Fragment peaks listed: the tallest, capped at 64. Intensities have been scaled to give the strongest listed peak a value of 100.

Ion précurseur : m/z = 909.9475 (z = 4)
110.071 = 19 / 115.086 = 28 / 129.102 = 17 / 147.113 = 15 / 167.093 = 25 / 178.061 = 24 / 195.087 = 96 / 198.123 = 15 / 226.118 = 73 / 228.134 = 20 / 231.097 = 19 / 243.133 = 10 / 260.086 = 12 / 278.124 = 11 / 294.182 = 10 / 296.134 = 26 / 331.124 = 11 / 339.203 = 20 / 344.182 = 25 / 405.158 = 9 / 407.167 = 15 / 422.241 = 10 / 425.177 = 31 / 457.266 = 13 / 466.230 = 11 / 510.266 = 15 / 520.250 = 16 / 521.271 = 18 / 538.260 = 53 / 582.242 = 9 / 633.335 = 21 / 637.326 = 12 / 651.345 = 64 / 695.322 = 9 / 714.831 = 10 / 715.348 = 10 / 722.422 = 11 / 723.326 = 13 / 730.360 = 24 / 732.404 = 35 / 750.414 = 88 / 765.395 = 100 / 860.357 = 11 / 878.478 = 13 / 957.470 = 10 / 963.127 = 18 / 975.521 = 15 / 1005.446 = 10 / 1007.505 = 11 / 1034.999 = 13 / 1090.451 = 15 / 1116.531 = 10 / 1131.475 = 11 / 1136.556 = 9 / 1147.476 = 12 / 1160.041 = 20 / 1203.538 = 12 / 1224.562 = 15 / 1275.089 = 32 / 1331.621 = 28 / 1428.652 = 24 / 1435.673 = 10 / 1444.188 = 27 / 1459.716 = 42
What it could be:
1. GHTEIIVPQLTESYNSHRDPPEEEIPFC(cam)TLK (very strong)
Mods: carbamidomethylation on C28; Calculated monoisotopic mass: 3635.7566 Da; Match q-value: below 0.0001; Precursor neutral mass: 3635.761 Da; Stretches of unproven order: G1-H2, P8-Q9, N15-D19, P20-E22, P26-F27, C28-L30
Matched peaks:
y6+: 765.395
b2+: 195.087
b7+: 750.414
internal PQ: 226.118
b6+: 651.345
b5+: 538.260
y12+: 1459.716
b7-H2O+: 732.404
y21++: 1275.089
b4+: 425.177
y22++: 1331.621
y24++: 1444.188
b3+: 296.134
a2+: 167.093
internal TEI: 344.182
y12++: 730.360
b6-H2O+: 633.335
y19++: 1160.041
internal PQL: 339.203
internal TE: 231.097
immonium H: 110.071
y4+: 521.271
y24+++: 963.127
y1-H2O+: 129.102
b5-H2O+: 520.250
b9+: 975.521
y20++: 1224.562
b4-H2O+: 407.167
y1+: 147.113
internal PQ-CO: 198.123
a5+: 510.266
internal TEII: 457.266
y17++: 1034.999
y7+: 878.478
a7+: 722.422
b3-H2O+: 278.124
y8+: 1007.505
y18++: 1116.531
internal EI: 243.133
y24-NH3++: 1435.673
internal PFC(cam): 405.158
internal PPEEE: 582.242
y9+: 1136.556
internal PPEEEI: 695.322

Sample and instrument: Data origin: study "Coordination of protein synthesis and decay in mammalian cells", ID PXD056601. Organism(s): Mus musculus. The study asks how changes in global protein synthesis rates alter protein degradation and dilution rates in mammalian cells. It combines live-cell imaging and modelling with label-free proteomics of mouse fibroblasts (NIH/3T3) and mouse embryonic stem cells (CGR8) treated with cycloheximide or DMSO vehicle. Enzymatic digestion was performed using trypsin. How were the spectra acquired? On Orbitrap Exploris 480, using HCD.